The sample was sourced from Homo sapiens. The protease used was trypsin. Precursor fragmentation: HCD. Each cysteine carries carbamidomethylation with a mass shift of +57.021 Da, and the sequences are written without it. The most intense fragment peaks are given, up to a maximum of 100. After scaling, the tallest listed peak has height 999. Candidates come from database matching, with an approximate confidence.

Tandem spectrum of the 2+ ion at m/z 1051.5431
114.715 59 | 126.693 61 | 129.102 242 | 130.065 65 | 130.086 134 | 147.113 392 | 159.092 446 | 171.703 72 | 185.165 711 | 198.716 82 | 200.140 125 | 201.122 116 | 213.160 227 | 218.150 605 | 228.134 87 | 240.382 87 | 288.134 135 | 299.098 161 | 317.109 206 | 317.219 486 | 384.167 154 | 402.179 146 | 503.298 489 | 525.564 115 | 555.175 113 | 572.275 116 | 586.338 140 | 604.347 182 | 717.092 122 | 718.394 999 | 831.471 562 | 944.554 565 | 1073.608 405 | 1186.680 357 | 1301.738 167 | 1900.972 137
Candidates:
#1 VLSNN[Deamidated]SDANLELINTWVAK: 0.40
#2 VLSN[Deamidated]NSDANLELINTWVAK: 0.30
#3 VLSNNSDAN[Deamidated]LELINTWVAK: 0.25
From protein: Plasma protease C1 inhibitor (SERPING1, P05155)
Position in protein: 250-268
Organism: Homo sapiens
Precursor neutral mass: 2101.072 Da
Peak identities (first sequence): {"129.10": "y1-18", "130.09": "y1-17", "147.11": "y1", "159.09": "immonium W", "185.17": "a2", "200.14": "y2-18", "201.12": "y2-17", "213.16": "b2", "218.15": "y2", "228.13": "int. NL", "288.13": "int. TW", "299.10": "int. SNN[Deamidated]-18", "317.11": "int. SNN[Deamidated]", "317.22": "y3", "384.17": "int. NTW-18", "402.18": "int. NTW", "503.30": "y4", "586.34": "y5-18", "604.35": "y5", "718.39": "y6", "831.47": "y7", "944.55": "y8", "1073.61": "y9", "1186.68": "y10"}